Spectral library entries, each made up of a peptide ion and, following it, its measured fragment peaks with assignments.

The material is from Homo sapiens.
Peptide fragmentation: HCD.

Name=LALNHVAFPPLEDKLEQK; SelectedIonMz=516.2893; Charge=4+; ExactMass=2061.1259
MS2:
103.055: 7
110.072: 18 <immonium H>
113.108: 8
117.115: 12
120.081: 100 <immonium F>
129.103: 30 <y1-H2O>
130.087: 9 <y1-NH3>
136.076: 31
147.113: 14 <y1>
157.134: 39 <a2>
159.092: 10
171.113: 8 <int(VA)>
175.087: 6
175.119: 18
183.150: 11 <int(PL-CO)>
185.129: 22 <b2>
185.165: 9
201.124: 7
201.183: 7
205.098: 8
211.144: 7 <int(PL)>
213.160: 34
237.135: 7 <int(HV)>
245.129: 8 <int(FP)>
249.160: 13
255.145: 29
257.161: 7 <y2-H2O>
258.145: 11 <y2-NH3>
272.172: 14
275.174: 10 <y2>
288.203: 11
304.166: 25
312.228: 12
365.193: 13 <int(LNH)>
387.199: 7
390.214: 9
425.733: 10
436.231: 11 <y7-H2O++>
452.282: 12
465.272: 9
499.266: 8
535.299: 23
548.372: 18
549.315: 8 <b5>
550.305: 25 <y9++>
565.366: 15
569.284: 8
589.825: 8 <y10-H2O++>
590.324: 9 <y10-H2O++ M+1>
598.830: 79 <y10++>
606.336: 22
645.396: 10 <y5>
650.357: 7 <y17+++>
682.366: 20
719.408: 13
736.435: 11
753.405: 44
760.419: 14 <y6>
866.487: 8 <b8>
889.465: 23 <y7>
935.478: 8
1002.549: 15 <y8>
1099.599: 36 <y9>
1196.652: 10 <y10>
Estimated probability: 0.99

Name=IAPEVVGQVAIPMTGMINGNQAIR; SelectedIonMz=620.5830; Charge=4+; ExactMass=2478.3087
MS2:
153.102: 25
157.133: 24 <a2>
175.119: 26 <y1>
185.128: 23 <b2>
186.087: 12 <int(GQ)>
201.105: 38 <int(PM-CO)>
227.102: 15 <int(PE)>
229.100: 31 <int(PM)>
285.155: 11 <int(VGQ)>
288.203: 13 <y2>
290.116: 10 <int(MTG)>
312.138: 12 <int(PMT-H2O)>
326.171: 26 <int(PEV)>
330.148: 20 <int(PMT)>
355.197: 20
356.193: 8 <int(GQVA)>
359.240: 22 <y3>
369.158: 9
387.168: 18 <int(PMTG)>
390.715: 20
425.239: 20 <int(PEVV)>
442.212: 23
447.258: 13
455.261: 6
469.278: 8
482.778: 6
487.298: 16 <y4>
496.277: 10
499.287: 7
510.291: 18 <b5>
518.209: 30 <int(PMTGM)>
568.349: 7
601.342: 14 <y5>
603.295: 5
609.361: 21 <b6>
610.314: 36
631.292: 16 <int(PMTGMI)>
658.362: 57 <y6>
681.356: 7
692.844: 25 <y13-H2O++>
693.340: 27 <y13-NH3++>
701.850: 70 <y13++>
709.385: 26
755.380: 18 <y7-NH3>
758.393: 6 <y14++>
758.897: 7 <y14++ M+1>
763.403: 8
772.405: 100 <y7>
780.423: 36
783.368: 6
794.440: 33 <b8>
851.455: 9
868.464: 10 <y8-NH3>
885.490: 40 <y8>
893.508: 32 <b9>
964.546: 29 <b10>
1016.529: 10 <y9>
1073.552: 29 <y10>
1077.630: 12 <b11>
1157.577: 9 <y11-NH3>
1174.599: 45 <y11>
1305.642: 11 <y12>
1402.679: 7 <y13>
1403.700: 6
Estimated probability: 0.99